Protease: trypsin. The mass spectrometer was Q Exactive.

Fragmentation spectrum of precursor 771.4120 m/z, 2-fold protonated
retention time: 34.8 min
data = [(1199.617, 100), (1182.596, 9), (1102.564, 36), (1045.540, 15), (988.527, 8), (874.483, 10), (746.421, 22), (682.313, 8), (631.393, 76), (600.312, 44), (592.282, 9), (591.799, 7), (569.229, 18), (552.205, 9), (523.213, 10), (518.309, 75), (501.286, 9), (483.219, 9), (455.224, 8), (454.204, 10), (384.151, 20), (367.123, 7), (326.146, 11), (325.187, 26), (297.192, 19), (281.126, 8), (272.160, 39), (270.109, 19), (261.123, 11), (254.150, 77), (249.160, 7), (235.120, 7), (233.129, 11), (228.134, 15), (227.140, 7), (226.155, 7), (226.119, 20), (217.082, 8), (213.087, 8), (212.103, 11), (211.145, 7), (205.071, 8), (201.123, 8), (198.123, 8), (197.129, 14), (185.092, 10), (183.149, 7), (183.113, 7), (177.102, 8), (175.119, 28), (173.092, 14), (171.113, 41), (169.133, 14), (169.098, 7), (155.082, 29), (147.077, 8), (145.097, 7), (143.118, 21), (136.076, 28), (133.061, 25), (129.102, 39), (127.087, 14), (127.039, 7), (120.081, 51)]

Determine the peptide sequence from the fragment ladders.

The precursor, m/z 771.4120 with charge state 2+, has neutral mass 1540.809 Da.

The y series is read from the C-terminus and starts from water plus a proton (19.018):
y1 175.119: +156.101 = R
y 518.309: +343.190 = an unassigned stretch
y 631.393: +113.084 = L/I
y 746.421: +115.028 = D
y 874.483: +128.062 = Q
y 988.527: +114.044 = N
y 1045.540: +57.013 = G
y 1102.564: +57.024 = G
y 1199.617: +97.053 = P
What remains between the final y ion and the whole peptide (MH+)? 342.20 = possibly R + W (order not shown)

b ions: N-terminus first, starting mass one proton (1.007):
b2 171.113: +170.106 = possibly A + V, or G + L/I (order not shown)
b3 272.160: +101.047 = T

Across the two ladders, b 272.160 to the complement of y 1199.617: 71.05 = A

That gives [170.106 Da]TAPGGNQDL[343.190 Da]R; these steps do not settle the rest. Leu and Ile weigh the same, so both are written L.

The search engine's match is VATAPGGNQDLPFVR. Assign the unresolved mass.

VA accounts for the 170.106 gap (calc. 170.106).
PFV accounts for the 343.190 gap (calc. 343.190).
The peptide's calculated mass is 1540.800 Da.

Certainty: 90%
Labelled peaks:
* 120.081 = F immonium
* 127.087 = internal PG-CO
* 143.118 = a2
* 145.097 = internal AT-CO
* 155.082 = internal PG
* 169.098 = internal AP
* 171.113 = b2
* 173.092 = internal AT
* 175.119 = y1
* 183.149 = internal LP-CO
* 211.145 = internal LP
* 212.103 = internal PGG
* 226.119 = internal APG
* 254.150 = b3-H2O
* 272.160 = b3
* 325.187 = b4-H2O
* 326.146 = internal PGGN
* 454.204 = internal PGGNQ
* 501.286 = y4-NH3
* 518.309 = y4
* 569.229 = internal PGGNQD
* 591.799 = y11-NH3++
* 600.312 = y11++
* 631.393 = y5
* 746.421 = y6
* 874.483 = y7
* 988.527 = y8
* 1045.540 = y9
* 1102.564 = y10
* 1182.596 = y11-NH3
* 1199.617 = y11